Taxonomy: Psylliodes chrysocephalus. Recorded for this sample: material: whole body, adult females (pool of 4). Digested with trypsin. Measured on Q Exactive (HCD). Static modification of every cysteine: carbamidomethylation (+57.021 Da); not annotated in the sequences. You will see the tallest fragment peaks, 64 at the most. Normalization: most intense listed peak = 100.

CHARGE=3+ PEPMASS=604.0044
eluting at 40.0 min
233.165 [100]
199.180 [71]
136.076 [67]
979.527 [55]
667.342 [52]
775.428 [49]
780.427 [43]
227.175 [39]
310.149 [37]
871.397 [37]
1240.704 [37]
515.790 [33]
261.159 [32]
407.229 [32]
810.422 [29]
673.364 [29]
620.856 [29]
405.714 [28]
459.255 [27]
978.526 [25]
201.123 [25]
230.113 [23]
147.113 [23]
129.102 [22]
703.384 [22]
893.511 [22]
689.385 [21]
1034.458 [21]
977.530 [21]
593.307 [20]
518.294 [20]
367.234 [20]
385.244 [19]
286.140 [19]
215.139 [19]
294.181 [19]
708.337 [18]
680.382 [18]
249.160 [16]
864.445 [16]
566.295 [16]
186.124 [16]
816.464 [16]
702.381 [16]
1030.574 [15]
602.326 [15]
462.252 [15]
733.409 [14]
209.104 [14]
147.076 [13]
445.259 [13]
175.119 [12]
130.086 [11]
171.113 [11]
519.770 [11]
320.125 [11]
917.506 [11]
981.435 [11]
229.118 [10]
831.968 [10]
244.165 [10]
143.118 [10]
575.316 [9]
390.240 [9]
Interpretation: FLTAHPIHLITSGQFK - firm
Elemental formula: C86H132N22O21 | Matched intensity: 38% | Bond coverage: 10 of 15 | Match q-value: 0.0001 | Organism: Psylliodes chrysocephalus | Order taken from the database: T3-A4, P6-H8, S12-Q14
Peak annotations:
ion	m/z
y1-H2O	129.102
y1-NH3	130.086
y1	147.113
a2	233.165
b2	261.159
y2	294.181
internal-TAH	310.149
b8²⁺	459.255
b9²⁺	515.790
y5	566.295
y11²⁺	620.856
y6	667.342
y12-H2O²⁺	680.382
y12²⁺	689.385
y14²⁺	775.428
y15²⁺	831.968
y8	893.511
b8	917.506
b9	1030.574
y11	1240.704